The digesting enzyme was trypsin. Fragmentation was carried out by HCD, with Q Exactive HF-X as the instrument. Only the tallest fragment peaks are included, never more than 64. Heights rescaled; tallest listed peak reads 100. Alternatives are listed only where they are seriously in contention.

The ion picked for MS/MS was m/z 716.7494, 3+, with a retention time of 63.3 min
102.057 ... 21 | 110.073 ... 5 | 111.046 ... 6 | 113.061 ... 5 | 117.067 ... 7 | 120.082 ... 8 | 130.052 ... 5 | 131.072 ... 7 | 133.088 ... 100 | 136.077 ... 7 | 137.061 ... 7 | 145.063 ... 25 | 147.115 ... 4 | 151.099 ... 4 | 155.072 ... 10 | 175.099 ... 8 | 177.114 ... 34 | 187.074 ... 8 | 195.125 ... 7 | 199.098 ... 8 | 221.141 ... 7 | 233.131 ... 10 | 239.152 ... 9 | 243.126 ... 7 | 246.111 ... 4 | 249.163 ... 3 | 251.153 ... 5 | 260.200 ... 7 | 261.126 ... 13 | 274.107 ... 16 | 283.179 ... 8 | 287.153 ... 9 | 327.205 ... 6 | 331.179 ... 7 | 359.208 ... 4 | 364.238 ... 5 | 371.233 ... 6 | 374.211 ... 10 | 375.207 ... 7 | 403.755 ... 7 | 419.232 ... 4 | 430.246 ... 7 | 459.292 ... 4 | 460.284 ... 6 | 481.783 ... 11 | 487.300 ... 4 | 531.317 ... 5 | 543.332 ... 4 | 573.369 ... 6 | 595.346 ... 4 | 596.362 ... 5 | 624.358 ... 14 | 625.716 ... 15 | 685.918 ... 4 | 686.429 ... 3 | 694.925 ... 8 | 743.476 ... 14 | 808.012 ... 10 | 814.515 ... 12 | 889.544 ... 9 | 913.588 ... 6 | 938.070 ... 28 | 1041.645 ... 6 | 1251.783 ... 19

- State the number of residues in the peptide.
  Its length is 20 residues.

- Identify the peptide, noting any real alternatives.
  - SGEPYIIHPIQVAGILAELK 99%

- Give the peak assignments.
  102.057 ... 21 immonium E | 110.073 ... 5 immonium H | 111.046 ... 6 unassigned | 113.061 ... 5 unassigned | 117.067 ... 7 a2 | 120.082 ... 8 unassigned | 130.052 ... 5 unassigned | 131.072 ... 7 unassigned | 133.088 ... 100 unassigned | 136.077 ... 7 immonium Y | 137.061 ... 7 unassigned | 145.063 ... 25 b2 | 147.115 ... 4 y1 | 151.099 ... 4 unassigned | 155.072 ... 10 unassigned | 175.099 ... 8 unassigned | 177.114 ... 34 unassigned | 187.074 ... 8 unassigned | 195.125 ... 7 y3++ | 199.098 ... 8 unassigned | 221.141 ... 7 unassigned | 233.131 ... 10 unassigned | 239.152 ... 9 unassigned | 243.126 ... 7 unassigned | 246.111 ... 4 a3 | 249.163 ... 3 unassigned | 251.153 ... 5 unassigned | 260.200 ... 7 y2 | 261.126 ... 13 unassigned | 274.107 ... 16 b3 | 283.179 ... 8 unassigned | 287.153 ... 9 unassigned | 327.205 ... 6 unassigned | 331.179 ... 7 unassigned | 359.208 ... 4 unassigned | 364.238 ... 5 int(IIH) | 371.233 ... 6 y3-H2O | 374.211 ... 10 int(PYI) | 375.207 ... 7 unassigned | 403.755 ... 7 unassigned | 419.232 ... 4 unassigned | 430.246 ... 7 unassigned | 459.292 ... 4 unassigned | 460.284 ... 6 y4 | 481.783 ... 11 unassigned | 487.300 ... 4 int(PYII) | 531.317 ... 5 unassigned | 543.332 ... 4 unassigned | 573.369 ... 6 y5 | 595.346 ... 4 unassigned | 596.362 ... 5 unassigned | 624.358 ... 14 int(PYIIH) | 625.716 ... 15 y17+++ | 685.918 ... 4 y13-H2O++ | 686.429 ... 3 unassigned | 694.925 ... 8 y13++ | 743.476 ... 14 y7 | 808.012 ... 10 y15++ | 814.515 ... 12 y8 | 889.544 ... 9 y16++ | 913.588 ... 6 y9 | 938.070 ... 28 y17++ | 1041.645 ... 6 y10 | 1251.783 ... 19 y12